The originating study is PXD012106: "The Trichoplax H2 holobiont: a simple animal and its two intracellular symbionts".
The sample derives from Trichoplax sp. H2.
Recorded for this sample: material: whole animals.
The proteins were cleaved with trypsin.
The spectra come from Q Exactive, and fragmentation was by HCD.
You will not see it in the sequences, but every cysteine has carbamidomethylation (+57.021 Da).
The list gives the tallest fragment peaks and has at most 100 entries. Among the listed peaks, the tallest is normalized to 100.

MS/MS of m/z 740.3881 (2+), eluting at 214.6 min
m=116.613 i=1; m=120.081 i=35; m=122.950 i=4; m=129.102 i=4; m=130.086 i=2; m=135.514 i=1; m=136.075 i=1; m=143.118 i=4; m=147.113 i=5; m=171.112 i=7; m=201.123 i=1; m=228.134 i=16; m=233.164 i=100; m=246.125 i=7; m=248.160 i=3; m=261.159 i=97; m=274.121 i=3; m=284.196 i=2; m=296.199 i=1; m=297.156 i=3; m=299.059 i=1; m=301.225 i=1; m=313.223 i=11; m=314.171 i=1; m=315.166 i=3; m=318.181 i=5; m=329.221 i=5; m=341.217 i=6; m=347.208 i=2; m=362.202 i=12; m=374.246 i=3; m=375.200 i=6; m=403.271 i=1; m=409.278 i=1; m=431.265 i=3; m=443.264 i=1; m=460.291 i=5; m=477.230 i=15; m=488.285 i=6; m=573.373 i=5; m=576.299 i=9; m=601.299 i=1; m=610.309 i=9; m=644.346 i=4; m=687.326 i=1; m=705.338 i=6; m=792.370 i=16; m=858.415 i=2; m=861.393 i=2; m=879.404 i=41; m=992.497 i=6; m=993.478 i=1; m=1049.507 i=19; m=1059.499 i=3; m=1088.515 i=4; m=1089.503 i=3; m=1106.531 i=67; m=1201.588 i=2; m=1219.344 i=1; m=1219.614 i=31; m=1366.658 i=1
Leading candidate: LFIGGLSSEVDNTK
Confidence in the match: 99%
Elemental formula: C65H106N16O23
Calculated monoisotopic mass: 1478.7617 Da
Precursor error: -0.0 ppm
Cleavages seen: 12 of 13
Protein: RRM domain-containing protein (TRIADDRAFT_51418, B3RIY8)
Precursor neutral mass: 1478.762 Da
Assigned peaks: 147.11 y1+ +K, 248.16 y2+ +T, 362.20 y3+ +N, 477.23 y4+ +D, 576.30 y5+ +V, 705.34 y6+ +E, 792.37 y7+ +S, 879.40 y8+ +S, 992.50 y9+ +L, 1049.51 y10+ +G, 1106.53 y11+ +G, 1219.61 y12+ +I, 610.31 y12++, 261.16 b2+ +LF, 374.25 b3+ +I, 431.27 b4+ +G, 488.29 b5+ +G, 129.10 y1-H2O+, 130.09 y1-NH3+, 687.33 y6-H2O+, 861.39 y8-H2O+, 1088.52 y11-H2O+, 1089.50 y11-NH3+, 601.30 y12-H2O++, 233.16 a2+, 403.27 a4+, 460.29 a5+, 143.12 int IG-CO, 171.11 int IG, 201.12 int LS, 228.13 int IGG, 315.17 int GGLS, 318.18 int FIG, 341.22 int IGGL, 375.20 int FIGG, 120.08 imm F